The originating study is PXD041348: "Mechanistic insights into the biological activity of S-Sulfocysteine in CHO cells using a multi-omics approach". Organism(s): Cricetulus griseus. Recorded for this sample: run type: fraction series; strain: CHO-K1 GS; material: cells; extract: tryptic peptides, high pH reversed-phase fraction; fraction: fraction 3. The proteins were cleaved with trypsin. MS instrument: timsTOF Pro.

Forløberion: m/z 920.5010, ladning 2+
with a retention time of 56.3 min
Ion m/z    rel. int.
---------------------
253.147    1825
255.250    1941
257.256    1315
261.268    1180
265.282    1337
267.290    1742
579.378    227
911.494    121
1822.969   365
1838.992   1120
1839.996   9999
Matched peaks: 579.378: y(3) | 911.494: precursor-H2O^2 | 1839.996: precursor
Rank 1: [TMTpro]-QAGQC[Carbamidomethyl]GNQIGAK[TMTpro] (0.60)
Precursor neutral mass: 1838.987 Da